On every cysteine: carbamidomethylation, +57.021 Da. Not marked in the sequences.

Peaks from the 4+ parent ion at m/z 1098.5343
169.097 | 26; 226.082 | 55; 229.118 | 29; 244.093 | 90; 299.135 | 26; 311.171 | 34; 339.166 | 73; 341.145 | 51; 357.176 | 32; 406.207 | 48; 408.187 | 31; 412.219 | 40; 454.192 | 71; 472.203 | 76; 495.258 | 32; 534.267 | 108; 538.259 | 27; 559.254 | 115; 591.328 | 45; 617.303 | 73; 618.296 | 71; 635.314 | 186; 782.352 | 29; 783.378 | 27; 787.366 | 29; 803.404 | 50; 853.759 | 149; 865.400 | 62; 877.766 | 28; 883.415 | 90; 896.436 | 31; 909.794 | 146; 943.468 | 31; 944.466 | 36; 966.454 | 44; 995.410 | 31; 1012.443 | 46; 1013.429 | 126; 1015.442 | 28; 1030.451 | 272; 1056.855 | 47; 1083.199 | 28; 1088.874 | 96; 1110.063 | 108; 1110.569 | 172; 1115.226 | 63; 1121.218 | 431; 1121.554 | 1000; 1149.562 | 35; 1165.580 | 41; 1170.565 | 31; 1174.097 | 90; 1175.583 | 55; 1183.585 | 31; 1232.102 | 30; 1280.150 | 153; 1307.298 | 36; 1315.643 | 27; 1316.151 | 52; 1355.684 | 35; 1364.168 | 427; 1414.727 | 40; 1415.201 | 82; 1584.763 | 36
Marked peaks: y31^3+i (1121.554), y31^3 (1121.218), y25^2 (1364.168), b9 (1030.451), int(PPPNQT) (635.314), y20^2+i (1110.569), y23^2 (1280.150), y23^3 (853.759), y25^3 (909.794), b9-17 (1013.429), int(PSNLM(ox)) (559.254), int(PPPNQ) (534.267), y20^2 (1110.063), y30^3 (1088.874), y21^2 (1174.097), b2 (244.093), b8 (883.415), b4 (472.203), b3-18 (339.166), b4-18 (454.192), b8-18 (865.400), b2-18 (226.082), y24^2+i (1316.151), int(PDQ) (341.145), int(PPPN) (406.207), b9-18 (1012.443), b9-64 (966.454), y21-17^2 (1165.580), y26^2 (1414.727), int(PSNL) (412.219), y36^3 (1307.298), y25-17^2 (1355.684), b3 (357.176), y26^3 (943.468), int(LD) (229.118), int(PPNQT) (538.259), y24^2 (1315.643), int(PSN) (299.135), int(PA) (169.097)
Sequence: ENLDPSNLM(ox)PPPNQTPAPDQPFALSTVREESSIPRADSEK
Est. probability: 0.90
Close rivals: none
PTMs: oxidation on M9 | Chemical formula: C187H296N52O68S | Calculated monoisotopic mass: 4390.1023 Da | Matched intensity: 82% | Organism: Homo sapiens | Residues whose order the peaks leave open: E1-N2, P5-L8, P11-Q14, P18-D19, P21-K40

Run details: Source species: Homo sapiens. Sample conditions: method: Q Exactive, LC-MS/MS. Protein cleavage by trypsin. Fragmentation by HCD.